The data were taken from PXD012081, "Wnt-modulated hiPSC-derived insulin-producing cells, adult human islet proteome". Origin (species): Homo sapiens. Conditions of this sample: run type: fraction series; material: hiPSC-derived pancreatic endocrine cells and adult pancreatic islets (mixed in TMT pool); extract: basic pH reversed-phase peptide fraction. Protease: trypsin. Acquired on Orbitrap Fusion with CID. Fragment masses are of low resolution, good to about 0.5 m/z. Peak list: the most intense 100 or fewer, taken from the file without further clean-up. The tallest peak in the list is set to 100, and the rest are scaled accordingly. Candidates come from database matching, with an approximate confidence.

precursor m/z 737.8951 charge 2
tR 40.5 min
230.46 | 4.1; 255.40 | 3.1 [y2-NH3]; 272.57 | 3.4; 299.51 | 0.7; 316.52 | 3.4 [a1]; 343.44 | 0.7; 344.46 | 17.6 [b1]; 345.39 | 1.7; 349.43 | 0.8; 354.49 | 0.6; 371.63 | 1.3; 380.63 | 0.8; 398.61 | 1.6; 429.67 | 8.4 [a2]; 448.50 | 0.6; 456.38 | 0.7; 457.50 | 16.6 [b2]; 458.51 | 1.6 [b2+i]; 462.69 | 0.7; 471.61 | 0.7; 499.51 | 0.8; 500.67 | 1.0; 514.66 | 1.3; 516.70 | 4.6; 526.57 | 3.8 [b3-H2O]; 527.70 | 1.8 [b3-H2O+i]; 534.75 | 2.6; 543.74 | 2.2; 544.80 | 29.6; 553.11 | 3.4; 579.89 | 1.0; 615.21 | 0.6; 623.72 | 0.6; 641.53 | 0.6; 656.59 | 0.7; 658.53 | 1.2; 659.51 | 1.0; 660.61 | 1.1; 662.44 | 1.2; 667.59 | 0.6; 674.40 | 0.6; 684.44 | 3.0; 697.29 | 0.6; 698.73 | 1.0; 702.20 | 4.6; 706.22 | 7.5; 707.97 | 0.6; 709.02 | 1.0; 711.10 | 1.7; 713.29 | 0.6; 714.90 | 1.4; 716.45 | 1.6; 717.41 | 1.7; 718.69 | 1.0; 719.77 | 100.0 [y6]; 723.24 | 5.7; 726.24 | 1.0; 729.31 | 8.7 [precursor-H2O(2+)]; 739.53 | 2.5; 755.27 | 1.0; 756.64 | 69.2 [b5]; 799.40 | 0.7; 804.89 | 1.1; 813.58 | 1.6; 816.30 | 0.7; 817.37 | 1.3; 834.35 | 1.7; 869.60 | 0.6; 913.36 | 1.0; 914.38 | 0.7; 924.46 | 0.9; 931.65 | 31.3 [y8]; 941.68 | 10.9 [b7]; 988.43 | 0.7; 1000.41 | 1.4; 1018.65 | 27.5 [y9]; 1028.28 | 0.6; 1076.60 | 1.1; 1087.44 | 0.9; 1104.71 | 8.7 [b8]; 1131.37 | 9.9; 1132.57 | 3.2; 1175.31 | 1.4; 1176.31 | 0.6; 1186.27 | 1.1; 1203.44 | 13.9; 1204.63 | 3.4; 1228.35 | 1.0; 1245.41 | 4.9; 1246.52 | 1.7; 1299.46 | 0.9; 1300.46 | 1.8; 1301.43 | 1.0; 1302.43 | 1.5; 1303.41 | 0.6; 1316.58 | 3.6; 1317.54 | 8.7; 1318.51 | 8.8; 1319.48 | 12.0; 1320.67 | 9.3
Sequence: [+229.1629]-NLSPDGQYVPR (prob. 99%)
Chemical formula: C62[13C]4H104N17[15N]O20 | Calculated mass: 1473.7779 Da | Bond coverage: 6 of 10 | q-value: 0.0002 | Protein's organism: Homo sapiens | Observed mass: 1473.776 Da | Stretches of unproven order: P4-D5, G6-Q7, V9-R11